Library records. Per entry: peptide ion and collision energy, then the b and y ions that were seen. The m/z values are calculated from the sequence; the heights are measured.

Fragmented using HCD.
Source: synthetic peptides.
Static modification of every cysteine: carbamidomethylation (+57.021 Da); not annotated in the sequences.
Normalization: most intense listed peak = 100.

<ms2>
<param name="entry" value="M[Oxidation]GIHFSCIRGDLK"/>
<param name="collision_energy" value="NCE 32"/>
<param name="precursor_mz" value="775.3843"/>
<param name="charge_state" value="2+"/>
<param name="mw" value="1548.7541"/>
<productMz>1290.572 1232.620 1095.562 948.493 861.461 702.332 701.867 689.308 673.356 645.790 616.814 602.276 455.207 432.245 375.224 318.148 260.197 205.064 147.113</productMz>
<i>16 56 93 64 16 10 11 10 11 34 100 13 30 13 11 37 42 38 45</i>
<label>"b11" "y10" "y9" "y8" "y7" "b12++" "y12++" "b6" "y11++" "b11++" "y10++" "b5" "b4" "y4" "y3" "b3" "y2" "b2" "y1"</label>
</ms2>

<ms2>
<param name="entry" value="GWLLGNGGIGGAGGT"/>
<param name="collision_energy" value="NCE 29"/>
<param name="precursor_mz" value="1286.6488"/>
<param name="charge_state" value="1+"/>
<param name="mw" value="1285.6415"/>
<productMz>1167.591 1110.569 1053.548 1043.548 982.510 930.464 925.489 868.468 817.380 760.358 755.383 698.362 646.315 641.341 589.294 532.273 527.298 419.188 362.167 357.192 305.146 244.108</productMz>
<i>12 10 24 30 15 48 15 38 78 24 35 26 81 19 46 34 14 68 19 100 6 48</i>
<label>"b14" "b13" "b12" "y13" "b11" "y12" "b10" "b9" "y11" "y10" "b8" "b7" "y9" "b6" "y8" "y7" "b5" "y6" "y5" "b3" "y4" "b2"</label>
</ms2>

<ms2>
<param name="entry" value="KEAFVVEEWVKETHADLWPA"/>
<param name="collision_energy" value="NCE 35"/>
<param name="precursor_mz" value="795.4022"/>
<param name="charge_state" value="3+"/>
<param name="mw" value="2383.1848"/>
<productMz>1006.510 949.968 932.472 803.430 674.387 575.319 476.250 373.187 329.182 258.145 187.108</productMz>
<i>1 3 3 2 4 6 3 4 4 5 100</i>
<label>"b17++" "b16++" "b8" "b7" "b6" "b5" "b4" "y3" "b3" "b2" "y2"</label>
</ms2>